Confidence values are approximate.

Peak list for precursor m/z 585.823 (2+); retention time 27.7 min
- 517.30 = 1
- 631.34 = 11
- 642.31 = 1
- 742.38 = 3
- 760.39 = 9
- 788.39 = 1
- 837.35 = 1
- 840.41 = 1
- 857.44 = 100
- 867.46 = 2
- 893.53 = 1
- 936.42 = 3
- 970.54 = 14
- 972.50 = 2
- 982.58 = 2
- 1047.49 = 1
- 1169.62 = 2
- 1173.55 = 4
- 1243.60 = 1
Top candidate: SLLPENALSAR
ID confidence: 99%
Elemental formula: C50H87N15O17
Calculated monoisotopic mass: 1169.6404 Da
Matched intensity: 86%
Protein match: SUI1 domain-containing protein (PDIGIT_LOCUS6971, A0A9W4XJ72)
Order not fixed by the main ion series: S1-L2, A7-R11
Marked peaks: 517.30 [y5], 631.34 [y6], 760.39 [y7], 857.44 [y8], 970.54 [y9], 742.38 [y7-18], 840.41 [y8-17]

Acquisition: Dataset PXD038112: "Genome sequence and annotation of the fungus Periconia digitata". The sample was prepared from Periconia digitata. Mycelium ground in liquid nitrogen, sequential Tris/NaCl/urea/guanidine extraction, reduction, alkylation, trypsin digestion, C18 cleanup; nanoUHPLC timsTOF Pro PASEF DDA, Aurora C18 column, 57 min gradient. The sample: strain: Y3 (CNCM I-4278); material: mycelium. Protein cleavage by trypsin. Acquisition instrument: timsTOF Pro.